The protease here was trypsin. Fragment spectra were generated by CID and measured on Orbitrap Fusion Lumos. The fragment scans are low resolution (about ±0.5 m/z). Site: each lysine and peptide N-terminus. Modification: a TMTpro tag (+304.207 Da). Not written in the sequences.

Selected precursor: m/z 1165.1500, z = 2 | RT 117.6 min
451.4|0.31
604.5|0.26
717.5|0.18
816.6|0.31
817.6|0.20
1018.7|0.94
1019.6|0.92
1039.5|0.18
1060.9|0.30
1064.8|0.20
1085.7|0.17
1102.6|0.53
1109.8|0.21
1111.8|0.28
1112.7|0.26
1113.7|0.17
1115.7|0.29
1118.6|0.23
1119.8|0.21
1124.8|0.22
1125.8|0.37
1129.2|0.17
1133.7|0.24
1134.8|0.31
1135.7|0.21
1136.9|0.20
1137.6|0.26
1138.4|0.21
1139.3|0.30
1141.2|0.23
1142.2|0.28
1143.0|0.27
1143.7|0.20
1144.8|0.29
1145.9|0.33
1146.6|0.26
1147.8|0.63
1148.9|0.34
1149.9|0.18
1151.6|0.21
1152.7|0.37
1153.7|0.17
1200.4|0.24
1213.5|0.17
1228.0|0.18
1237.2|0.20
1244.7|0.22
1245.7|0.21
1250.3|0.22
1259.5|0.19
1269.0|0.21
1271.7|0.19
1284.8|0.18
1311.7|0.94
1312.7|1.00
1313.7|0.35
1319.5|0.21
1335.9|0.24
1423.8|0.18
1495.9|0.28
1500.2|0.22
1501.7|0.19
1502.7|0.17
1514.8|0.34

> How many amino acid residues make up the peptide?
Residue count: 15.

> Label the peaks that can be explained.
y1 +K: 451.4
y6: 1085.7
y8 +PE: 1311.7
b3 +ALD: 604.5
b4 +L: 717.5
b5 +V: 816.6
b7 +SD: 1018.7
b8 +P: 1115.7
b9 +E: 1244.7
b5 isotope: 817.6
b9 isotope: 1245.7

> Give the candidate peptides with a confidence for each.
1. ALDLVSDPEYINLMK (99%)

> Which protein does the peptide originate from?
Ubiquitin carboxyl-terminal hydrolase MINDY-3 (MINDY3, Q9H8M7), residues 334 to 348.

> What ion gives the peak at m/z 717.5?
m/z 717.5: b4, the first 4 residues (ALDL), charge 1+.

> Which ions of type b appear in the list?
b3, b4, b5, b7, b8 and b9.

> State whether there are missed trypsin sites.
The peptide contains none.